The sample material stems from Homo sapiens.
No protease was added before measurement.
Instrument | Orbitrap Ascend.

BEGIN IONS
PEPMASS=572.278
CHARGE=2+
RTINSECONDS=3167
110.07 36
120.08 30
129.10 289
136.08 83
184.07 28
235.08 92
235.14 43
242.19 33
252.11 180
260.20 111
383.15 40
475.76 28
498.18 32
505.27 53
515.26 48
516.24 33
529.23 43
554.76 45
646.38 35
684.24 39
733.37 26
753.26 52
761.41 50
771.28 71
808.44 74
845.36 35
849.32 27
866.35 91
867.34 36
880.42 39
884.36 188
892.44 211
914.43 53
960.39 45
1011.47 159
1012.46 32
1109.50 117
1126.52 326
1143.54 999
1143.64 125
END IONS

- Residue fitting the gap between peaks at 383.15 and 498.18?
  Observed 115.03, residue mass 115.03, matched to aspartate (D).

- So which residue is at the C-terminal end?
  Leucine or isoleucine, written L/I.

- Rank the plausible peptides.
  NHMDGESLKL [99%]

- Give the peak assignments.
  110.07 [immonium H], 235.08 [b2-NH3], 242.19 [y2-H2O], 252.11 [b2], 260.20 [y2], 383.15 [b3], 498.18 [b4], 515.26 [y9²⁺], 646.38 [y6], 684.24 [b6], 753.26 [b7-H2O], 761.41 [y7], 771.28 [b7], 866.35 [b8-H2O], 867.34 [b8-NH3], 884.36 [b8], 892.44 [y8]